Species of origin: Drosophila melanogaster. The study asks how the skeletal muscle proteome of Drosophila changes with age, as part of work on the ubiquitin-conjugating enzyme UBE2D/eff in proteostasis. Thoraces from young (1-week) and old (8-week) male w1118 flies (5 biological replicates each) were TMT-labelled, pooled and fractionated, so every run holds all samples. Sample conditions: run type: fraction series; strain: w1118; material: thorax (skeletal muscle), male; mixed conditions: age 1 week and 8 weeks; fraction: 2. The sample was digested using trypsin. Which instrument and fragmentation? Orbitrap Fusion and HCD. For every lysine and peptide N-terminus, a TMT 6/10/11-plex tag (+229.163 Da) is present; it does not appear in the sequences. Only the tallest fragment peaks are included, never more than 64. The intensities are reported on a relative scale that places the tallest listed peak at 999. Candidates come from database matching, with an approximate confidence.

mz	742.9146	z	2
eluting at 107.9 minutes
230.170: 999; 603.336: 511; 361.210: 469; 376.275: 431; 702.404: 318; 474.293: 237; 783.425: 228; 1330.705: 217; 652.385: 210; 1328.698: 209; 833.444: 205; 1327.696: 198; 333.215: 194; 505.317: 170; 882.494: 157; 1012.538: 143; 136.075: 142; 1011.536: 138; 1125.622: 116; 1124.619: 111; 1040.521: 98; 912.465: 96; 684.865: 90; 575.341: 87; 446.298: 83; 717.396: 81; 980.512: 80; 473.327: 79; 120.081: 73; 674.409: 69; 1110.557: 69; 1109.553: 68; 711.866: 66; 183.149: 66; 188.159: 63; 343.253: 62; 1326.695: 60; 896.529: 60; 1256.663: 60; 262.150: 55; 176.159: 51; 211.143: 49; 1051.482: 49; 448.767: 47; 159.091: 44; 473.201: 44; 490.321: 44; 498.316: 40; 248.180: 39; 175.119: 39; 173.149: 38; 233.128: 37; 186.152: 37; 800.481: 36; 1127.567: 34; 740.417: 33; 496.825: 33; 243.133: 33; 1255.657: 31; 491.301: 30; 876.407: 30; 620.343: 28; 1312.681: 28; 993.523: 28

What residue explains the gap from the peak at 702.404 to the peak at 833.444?
The match is methionine (M): gap 131.040, residue mass 131.040.

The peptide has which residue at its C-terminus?
Lysine (K).

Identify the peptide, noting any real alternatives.
MIEVMFEK - confident, 99%

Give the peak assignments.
{"y1 +K": 376.28, "y2 +E": 505.32, "y3 +F": 652.39, "y4 +M": 783.43, "y5 +V": 882.49, "y6 +E": 1011.54, "y7 +I": 1124.62, "b1 +M": 361.21, "b2 +I": 474.29, "b3 +E": 603.34, "b4 +V": 702.40, "b5 +M": 833.44, "b6 +F": 980.51, "b7 +E": 1109.55, "y6-H2O": 993.52, "a1": 333.22, "a2": 446.30, "a3": 575.34, "a4": 674.41, "int. IE": 243.13, "imm(F)": 120.08, "tag ion": 230.17, "y6 isotope": 1012.54, "b7 isotope": 1110.56, "y7 isotope": 1125.62}

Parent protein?
Actin-related protein 2 (Arp2, P45888), residues 128 to 135.

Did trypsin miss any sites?
No site was missed.

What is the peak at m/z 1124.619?
The identity of the m/z 1124.619 peak is y7: the last 7 residues (IEVMFEK), charge 1+.

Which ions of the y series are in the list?
y1, y2, y3, y4, y5, y6 and y7.